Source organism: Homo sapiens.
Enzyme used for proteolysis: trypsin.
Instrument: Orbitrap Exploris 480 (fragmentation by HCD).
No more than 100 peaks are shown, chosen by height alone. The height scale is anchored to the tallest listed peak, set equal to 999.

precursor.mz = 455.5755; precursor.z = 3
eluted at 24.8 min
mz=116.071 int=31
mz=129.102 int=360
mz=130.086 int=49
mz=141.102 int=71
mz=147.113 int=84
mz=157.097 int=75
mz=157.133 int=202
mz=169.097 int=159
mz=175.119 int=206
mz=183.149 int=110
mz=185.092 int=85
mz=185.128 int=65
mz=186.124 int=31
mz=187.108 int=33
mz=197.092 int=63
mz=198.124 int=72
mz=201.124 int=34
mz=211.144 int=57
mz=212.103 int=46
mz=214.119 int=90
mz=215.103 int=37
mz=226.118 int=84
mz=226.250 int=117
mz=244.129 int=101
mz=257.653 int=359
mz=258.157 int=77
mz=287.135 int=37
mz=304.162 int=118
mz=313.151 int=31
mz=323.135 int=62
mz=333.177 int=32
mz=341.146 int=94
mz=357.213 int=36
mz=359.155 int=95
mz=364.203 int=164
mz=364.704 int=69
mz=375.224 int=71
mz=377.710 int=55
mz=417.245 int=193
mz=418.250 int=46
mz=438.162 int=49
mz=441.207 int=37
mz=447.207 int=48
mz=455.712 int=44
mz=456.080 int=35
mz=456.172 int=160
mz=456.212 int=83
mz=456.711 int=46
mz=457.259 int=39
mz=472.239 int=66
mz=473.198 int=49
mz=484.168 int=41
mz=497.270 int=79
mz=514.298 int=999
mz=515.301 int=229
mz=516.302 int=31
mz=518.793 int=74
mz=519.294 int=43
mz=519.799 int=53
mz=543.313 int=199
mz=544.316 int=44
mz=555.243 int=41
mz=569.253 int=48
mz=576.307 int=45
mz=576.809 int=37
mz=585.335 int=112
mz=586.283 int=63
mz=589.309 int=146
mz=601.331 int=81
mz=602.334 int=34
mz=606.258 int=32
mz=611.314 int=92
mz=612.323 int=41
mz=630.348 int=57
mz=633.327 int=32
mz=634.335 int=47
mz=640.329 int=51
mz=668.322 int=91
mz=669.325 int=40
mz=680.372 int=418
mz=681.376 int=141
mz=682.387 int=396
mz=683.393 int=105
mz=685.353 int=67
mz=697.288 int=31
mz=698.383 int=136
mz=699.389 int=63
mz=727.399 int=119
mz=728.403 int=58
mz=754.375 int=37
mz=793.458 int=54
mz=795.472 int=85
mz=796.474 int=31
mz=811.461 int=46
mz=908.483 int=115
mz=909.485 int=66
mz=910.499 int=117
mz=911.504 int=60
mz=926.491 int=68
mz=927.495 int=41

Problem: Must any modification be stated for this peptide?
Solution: Yes, the peptide carries ammonia loss on N3.

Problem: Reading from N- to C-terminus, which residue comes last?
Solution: Arginine, R.

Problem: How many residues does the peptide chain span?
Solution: Its length is 12 residues.

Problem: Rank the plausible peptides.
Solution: VNN(-17.03)KDLPSPIER [probable, 90%]

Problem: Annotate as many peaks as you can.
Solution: 175.119 y1 | 304.162 y2 | 417.245 y3 | 514.298 y4 | 257.653 y4++ | 601.331 y5 | 698.383 y6 | 811.461 y7 | 926.491 y8 | 576.307 y10++ | 633.327 y11++ | 214.119 b2 | 287.135 y2-NH3 | 497.270 y4-NH3 | 680.372 y6-H2O | 793.458 y7-H2O | 908.483 y8-H2O | 518.793 y9-H2O++ | 197.092 b2-NH3 | 186.124 a2 | 341.146 int(N(-17.03)KD) | 357.213 int(KDL) | 258.157 y4++ isotope | 418.250 y3 isotope | 515.301 y4 isotope | 516.302 y4 2nd isotope | 519.294 y9-H2O++ isotope | 519.799 y9-H2O++ 2nd isotope | 576.809 y10++ isotope | 602.334 y5 isotope | 681.376 y6-H2O isotope | 699.389 y6 isotope | 909.485 y8-H2O isotope | 927.495 y8 isotope